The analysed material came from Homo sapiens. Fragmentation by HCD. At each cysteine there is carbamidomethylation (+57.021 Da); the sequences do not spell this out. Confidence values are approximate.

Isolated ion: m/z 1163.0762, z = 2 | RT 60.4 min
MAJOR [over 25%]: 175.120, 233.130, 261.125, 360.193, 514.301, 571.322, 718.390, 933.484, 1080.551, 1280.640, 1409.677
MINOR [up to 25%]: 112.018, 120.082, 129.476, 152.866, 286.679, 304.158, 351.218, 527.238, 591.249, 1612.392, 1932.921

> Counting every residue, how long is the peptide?
Residues: 20.

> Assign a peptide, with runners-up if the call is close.
PYVSNELLEEAFSQFGPIER [confident, 99%]

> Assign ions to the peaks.
175.120 [y1]; 514.301 [y4]; 571.322 [y5]; 718.390 [y6]; 933.484 [y8]; 1080.551 [y9]; 1280.640 [y11]; 1409.677 [y12]; 261.125 [b2]; 360.193 [b3]; 233.130 [a2]; 120.082 [imm. F]

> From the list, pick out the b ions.
b2 and b3.

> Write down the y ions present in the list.
y1, y4, y5, y6, y8, y9, y11 and y12.

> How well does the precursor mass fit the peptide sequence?
The calculated m/z comes out at 1163.0735, for an error of +2.3 ppm.